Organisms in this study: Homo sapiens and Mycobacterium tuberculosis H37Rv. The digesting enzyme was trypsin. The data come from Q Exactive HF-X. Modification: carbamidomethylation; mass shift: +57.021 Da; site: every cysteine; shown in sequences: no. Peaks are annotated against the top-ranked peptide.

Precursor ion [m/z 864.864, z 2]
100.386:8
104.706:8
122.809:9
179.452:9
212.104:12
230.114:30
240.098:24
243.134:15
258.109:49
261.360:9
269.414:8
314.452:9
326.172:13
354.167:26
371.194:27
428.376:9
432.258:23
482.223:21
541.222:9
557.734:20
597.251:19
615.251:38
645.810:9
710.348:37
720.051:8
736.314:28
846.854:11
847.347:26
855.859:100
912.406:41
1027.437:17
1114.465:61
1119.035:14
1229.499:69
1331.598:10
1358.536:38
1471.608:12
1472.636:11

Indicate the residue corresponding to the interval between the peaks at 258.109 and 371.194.
The difference is 113.085, which corresponds to leucine or isoleucine (L/I), residue mass 113.084.

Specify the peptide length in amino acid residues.
14 residues.

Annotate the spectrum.
y3 432.258, y5 710.348, y7 912.406, y8 1027.437, y9 1114.465, y9++ 557.734, y10 1229.499, y11 1358.536, y12 1471.608, y12++ 736.314, b2 258.109, b3 371.194, b2-H2O 240.098, b3-NH3 354.167, b4-H2O 482.223, b5-H2O 597.251, a2 230.114, p-H2O++ 855.859, EI internal 243.134

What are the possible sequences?
QEIEN[Deamidated]SDSDYDREK - almost certain, 99%

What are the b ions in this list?
b2 and b3.

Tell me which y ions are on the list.
y3, y5, y7, y8, y9, y10, y11 and y12.

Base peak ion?
The peak at m/z 855.859 is p-H2O++: the whole peptide after loss of water.